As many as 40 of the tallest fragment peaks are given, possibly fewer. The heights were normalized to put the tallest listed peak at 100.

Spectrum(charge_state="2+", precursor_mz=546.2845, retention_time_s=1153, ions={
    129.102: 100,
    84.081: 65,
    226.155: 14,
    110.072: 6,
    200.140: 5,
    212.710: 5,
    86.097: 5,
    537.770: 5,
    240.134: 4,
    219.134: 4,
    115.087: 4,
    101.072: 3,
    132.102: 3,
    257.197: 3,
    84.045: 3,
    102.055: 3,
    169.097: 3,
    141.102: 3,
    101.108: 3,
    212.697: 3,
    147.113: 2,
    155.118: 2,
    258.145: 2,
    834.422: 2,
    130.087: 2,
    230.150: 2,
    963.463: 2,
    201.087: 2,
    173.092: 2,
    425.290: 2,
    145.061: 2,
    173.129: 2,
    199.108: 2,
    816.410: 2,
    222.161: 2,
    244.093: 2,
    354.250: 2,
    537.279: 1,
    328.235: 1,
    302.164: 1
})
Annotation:
y1+ +L 132.102
y2+ +S 219.134
y8+ 834.422
y9+ +E 963.463
b2+ +KE 258.145
b7+ 816.410
b2-H2O+ 240.134
a1+ 101.108
a2+ 230.150
p-H2O++ 537.279
p-NH3++ 537.770
immonium E-H2O 84.045
immonium K-NH3 84.081
immonium L/I 86.097
immonium E 102.055
Proposed sequence: KEETKEAGSL (confidence 0.90)
Modified residues: none
Mass error: +3.5 ppm
Intensity explained: 38%
Cleavages seen: 5 of 9
Neutral mass: 1090.554 Da
Stretches of unproven order: E3-A7

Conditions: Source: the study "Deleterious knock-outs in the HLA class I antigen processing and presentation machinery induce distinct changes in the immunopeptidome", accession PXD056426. Species: Homo sapiens. HLA-I complexes immunoprecipitated with cross-linked W6/32 antibody from 10^8 cells, C18 desalting, iRT spike-in; Easy-nLC 1200 with 450 mm C18 column, 120 min gradient, Q Exactive HF-X, DDA Top20 and DIA. Sample conditions: strain: HAP1; material: cultured cells; extract: HLA class I immunopeptides (W6/32 immunoprecipitation). The samples were not digested with a protease. The method of fragmentation was HCD.